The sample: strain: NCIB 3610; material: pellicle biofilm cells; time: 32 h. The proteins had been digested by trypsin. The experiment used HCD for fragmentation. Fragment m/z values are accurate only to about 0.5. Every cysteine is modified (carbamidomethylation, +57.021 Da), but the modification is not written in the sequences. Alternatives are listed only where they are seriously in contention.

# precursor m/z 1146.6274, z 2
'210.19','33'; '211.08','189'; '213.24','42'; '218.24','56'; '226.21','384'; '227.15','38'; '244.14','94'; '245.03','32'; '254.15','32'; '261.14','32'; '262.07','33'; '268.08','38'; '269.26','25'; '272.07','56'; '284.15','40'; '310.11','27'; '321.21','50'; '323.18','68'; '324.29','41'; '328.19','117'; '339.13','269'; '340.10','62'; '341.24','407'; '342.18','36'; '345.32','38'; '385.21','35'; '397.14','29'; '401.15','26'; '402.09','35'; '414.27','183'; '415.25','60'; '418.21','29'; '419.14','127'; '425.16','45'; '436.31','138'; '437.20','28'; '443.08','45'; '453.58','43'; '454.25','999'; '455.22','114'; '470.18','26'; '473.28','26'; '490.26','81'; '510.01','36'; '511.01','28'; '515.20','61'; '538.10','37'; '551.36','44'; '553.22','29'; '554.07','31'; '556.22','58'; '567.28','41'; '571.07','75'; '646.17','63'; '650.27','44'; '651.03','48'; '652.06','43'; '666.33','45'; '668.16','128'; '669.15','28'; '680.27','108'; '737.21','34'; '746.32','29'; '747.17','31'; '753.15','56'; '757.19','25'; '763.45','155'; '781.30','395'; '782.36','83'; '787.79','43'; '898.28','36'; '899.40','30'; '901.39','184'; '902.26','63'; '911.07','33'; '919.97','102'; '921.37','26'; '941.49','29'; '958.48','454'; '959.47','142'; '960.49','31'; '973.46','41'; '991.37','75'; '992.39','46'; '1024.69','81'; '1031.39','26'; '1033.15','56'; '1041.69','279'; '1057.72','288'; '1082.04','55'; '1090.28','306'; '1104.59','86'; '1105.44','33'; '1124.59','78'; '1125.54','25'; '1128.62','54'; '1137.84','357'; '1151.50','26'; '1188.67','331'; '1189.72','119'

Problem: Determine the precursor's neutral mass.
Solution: 2291.240 Da; that is (m/z − 1.00728) times 2.

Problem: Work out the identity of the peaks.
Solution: 419.14 [y3]; 490.26 [y4]; 901.39 [y9]; 958.48 [y10]; 1188.67 [y12]; 919.97 [y18²⁺]; 1041.69 [y20²⁺]; 1090.28 [y21²⁺]; 211.08 [b2]; 339.13 [b3]; 454.25 [b4]; 551.36 [b5]; 680.27 [b6]; 781.30 [b7]; 1104.59 [b10]; 401.15 [y3-H2O]; 321.21 [b3-H2O]; 436.31 [b4-H2O]; 763.45 [b7-H2O]; 973.46 [b9-H2O]; 1137.84 [prec-H2O²⁺]; 455.22 [b4+i]; 782.36 [b7+i]; 902.26 [y9+i]; 959.47 [y10+i]; 1105.44 [b10+i]; 1189.72 [y12+i]

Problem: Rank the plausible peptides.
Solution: {"LPKDPETPIIMVGPGTGVAPFR": "99%"}

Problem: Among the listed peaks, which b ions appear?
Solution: b2, b3, b4, b5, b6, b7 and b10.